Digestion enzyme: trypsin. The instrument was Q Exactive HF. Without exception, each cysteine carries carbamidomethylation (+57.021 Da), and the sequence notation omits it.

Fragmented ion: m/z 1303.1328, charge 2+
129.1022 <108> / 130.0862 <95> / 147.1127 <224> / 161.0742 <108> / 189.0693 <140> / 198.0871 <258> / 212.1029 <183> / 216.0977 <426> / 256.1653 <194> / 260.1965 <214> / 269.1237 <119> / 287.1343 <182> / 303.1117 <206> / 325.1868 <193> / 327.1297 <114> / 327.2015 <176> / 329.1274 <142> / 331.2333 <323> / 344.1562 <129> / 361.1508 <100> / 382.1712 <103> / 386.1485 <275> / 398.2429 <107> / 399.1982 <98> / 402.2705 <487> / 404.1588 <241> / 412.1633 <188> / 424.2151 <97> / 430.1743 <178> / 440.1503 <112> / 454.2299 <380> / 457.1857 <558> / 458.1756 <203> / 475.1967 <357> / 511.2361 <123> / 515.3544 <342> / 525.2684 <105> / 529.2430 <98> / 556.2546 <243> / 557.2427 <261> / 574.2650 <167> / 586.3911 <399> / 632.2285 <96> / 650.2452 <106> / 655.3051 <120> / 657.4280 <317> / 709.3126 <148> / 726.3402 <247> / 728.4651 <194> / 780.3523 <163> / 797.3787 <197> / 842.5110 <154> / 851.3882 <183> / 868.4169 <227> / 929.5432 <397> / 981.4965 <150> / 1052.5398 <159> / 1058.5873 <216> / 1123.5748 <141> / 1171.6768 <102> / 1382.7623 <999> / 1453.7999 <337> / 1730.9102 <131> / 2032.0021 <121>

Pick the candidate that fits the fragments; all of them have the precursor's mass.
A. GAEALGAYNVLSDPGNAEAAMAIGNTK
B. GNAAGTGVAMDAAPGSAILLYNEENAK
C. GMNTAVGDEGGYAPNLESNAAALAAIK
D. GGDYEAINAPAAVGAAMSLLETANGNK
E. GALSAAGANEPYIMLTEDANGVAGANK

Candidate C. Matched b and y ions: 1 for A, 2 for B, 21 for C, 1 for D and 1 for E.

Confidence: 99%
Fragment matches:
m/z 129.1022: y1-18
m/z 130.0862: y1-17
m/z 147.1127: y1
m/z 161.0742: a2
m/z 189.0693: b2
m/z 198.0871: int(NT-18)
m/z 212.1029: int(PN)
m/z 216.0977: int(NT)
m/z 256.1653: int(AAL)
m/z 260.1965: y2
m/z 269.1237: int(NTA-18)
m/z 287.1343: int(NTA)
m/z 303.1117: b3
m/z 325.1868: int(PNL)
m/z 327.2015: int(AAAL)
m/z 331.2333: y3
m/z 344.1562: int(SNAA)
m/z 386.1485: b4-18
m/z 402.2705: y4
m/z 404.1588: b4
m/z 454.2299: int(PNLE)
m/z 457.1857: b5-18
m/z 475.1967: b5
m/z 515.3544: y5
m/z 556.2546: b6-18
m/z 557.2427: b6-17
m/z 574.2650: b6
m/z 586.3911: y6
m/z 655.3051: int(PNLESN)
m/z 657.4280: y7
m/z 728.4651: y8
m/z 842.5110: y9
m/z 929.5432: y10
m/z 1058.5873: y11
m/z 1171.6768: y12
m/z 1382.7623: y14
m/z 1453.7999: y15
m/z 1730.9102: y18
m/z 2032.0021: y21